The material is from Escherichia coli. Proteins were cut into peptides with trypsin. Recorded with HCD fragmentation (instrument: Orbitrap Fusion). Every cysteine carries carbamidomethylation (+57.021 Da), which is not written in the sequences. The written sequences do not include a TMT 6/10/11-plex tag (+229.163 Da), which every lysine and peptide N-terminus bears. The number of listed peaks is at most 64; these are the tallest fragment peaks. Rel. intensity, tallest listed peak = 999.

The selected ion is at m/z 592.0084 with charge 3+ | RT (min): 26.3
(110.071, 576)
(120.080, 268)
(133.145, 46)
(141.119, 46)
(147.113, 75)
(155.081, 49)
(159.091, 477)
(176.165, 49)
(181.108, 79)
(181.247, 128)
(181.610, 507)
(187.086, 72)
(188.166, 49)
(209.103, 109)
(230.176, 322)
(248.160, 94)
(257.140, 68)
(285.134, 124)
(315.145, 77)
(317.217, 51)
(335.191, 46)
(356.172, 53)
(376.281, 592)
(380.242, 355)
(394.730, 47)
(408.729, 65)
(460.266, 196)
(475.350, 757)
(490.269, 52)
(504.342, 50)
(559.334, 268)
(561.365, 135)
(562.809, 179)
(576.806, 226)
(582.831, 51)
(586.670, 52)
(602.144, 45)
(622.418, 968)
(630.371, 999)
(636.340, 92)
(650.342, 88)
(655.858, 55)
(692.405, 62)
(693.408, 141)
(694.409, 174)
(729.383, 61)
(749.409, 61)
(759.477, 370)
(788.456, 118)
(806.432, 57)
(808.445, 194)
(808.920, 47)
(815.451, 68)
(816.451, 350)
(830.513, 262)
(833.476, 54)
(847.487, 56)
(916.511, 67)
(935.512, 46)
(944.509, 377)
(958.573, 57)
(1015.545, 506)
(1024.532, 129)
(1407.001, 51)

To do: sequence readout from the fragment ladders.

In neutral form, the 3+ precursor at m/z 592.0084 has a mass of 1773.003 Da.

With water plus a proton (19.018) as the starting point, the y ladder from the C-terminus reads:
y1 376.281: +357.263 = K(+229.16)
y2 475.350: +99.069 = V
y3 622.418: +147.068 = F
y4 759.477: +137.059 = H
y5 830.513: +71.036 = A
y6 958.573: +128.060 = Q
From: last y ion; to: whole peptide (MH+); difference: 815.44 = residues not identified by this step

b ions: N-terminus first, starting mass one proton (1.007):
b2 460.266: +459.259 = a gap (could be E + T, or M + V, after taking off the terminal +229.16, in either order)
b3 559.334: +99.068 = V
b4 630.371: +71.037 = A
b5 816.451: +186.080 = W
b6 944.509: +128.058 = Q
b7 1015.545: +71.036 = A

Partial sequence: [459.259 Da]VAWQAHFVK.

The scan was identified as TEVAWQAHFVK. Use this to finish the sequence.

(+229.16)-TE weighs 459.253, for the gap of 459.259.
Whole peptide: calculated 1772.998 Da, measured 1773.003.

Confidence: 99%
Annotated peaks:
  630.371 b4
  622.418 y3
  475.350 y2
  376.281 y1
  110.071 immonium H
  1015.545 b7
  159.091 immonium W
  944.509 b6
  759.477 y4
  380.242 y4²⁺
  816.451 b5
  559.334 b3
  120.080 immonium F
  830.513 y5
  576.806 b8²⁺
  460.266 b2
  285.134 internal HF
  788.456 a5
  209.103 internal AH
  650.342 b9²⁺
  181.108 internal AH-CO
  315.145 internal WQ
  257.140 internal HF-CO
  916.511 a6
  958.573 y6
  356.172 internal AHF